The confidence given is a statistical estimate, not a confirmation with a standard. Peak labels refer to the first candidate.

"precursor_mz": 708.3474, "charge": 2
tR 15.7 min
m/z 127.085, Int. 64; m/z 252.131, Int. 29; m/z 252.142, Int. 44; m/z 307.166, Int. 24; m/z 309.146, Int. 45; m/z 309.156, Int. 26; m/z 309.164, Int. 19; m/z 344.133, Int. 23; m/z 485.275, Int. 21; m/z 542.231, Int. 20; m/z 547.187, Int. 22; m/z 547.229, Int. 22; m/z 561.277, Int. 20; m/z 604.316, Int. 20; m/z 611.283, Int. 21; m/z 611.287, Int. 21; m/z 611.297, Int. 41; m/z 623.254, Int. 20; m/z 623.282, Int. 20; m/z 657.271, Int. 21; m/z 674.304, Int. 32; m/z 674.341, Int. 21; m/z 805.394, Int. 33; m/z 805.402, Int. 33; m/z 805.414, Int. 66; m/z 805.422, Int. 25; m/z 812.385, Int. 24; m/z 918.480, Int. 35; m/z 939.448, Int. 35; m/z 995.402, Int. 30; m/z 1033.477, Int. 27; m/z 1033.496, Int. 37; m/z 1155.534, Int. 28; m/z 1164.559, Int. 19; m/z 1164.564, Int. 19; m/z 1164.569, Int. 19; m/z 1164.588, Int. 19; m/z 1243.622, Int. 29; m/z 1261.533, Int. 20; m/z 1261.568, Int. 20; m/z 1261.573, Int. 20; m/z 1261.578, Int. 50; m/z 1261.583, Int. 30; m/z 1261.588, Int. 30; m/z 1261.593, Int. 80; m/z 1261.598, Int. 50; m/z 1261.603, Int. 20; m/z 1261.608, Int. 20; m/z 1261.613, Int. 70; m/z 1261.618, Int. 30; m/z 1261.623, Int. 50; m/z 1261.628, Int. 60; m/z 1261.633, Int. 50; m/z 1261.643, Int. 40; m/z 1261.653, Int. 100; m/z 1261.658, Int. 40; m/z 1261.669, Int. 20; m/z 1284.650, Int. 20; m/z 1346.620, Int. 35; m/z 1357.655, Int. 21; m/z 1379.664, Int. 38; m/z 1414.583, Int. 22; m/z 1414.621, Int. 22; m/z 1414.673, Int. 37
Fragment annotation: a2 127.085 | b3 252.131 | y6 604.316 | b6 611.287 | y8 805.402 | b8 812.385 | y9 918.480 | y10 1033.496 | b12 1155.534 | y11 1164.559 | y12-H2O 1243.622 | y12 1261.608
Likeliest peptide: GPPMDISNKASGEI
How sure: 99%
Modifications: none
Chemical formula: C59H98N16O22S
Precursor error: +2.8 ppm
Explained intensity: 17%
Backbone bonds with an ion: 7 of 13
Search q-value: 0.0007
Species: Homo sapiens
Observed mass: 1414.680 Da

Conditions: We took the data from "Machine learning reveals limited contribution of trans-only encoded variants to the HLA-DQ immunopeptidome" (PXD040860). Origin (species): Homo sapiens. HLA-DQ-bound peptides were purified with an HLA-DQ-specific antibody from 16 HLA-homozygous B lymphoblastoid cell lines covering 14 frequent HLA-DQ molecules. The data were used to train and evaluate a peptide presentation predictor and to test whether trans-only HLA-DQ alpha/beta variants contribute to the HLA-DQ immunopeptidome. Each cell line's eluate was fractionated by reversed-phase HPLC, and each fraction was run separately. Conditions of this sample: run type: fraction series; strain: IHW09031; material: HLA-homozygous B lymphoblastoid cells; medium: RPMI with 15% fetal bovine serum and sodium pyruvate; extract: HLA-DQ-bound peptides (SPVL3 antibody affinity eluate); fraction: RP-HPLC fraction 19. Data were acquired on peptides that had not been treated with a protease. These spectra were measured on TripleTOF 5600.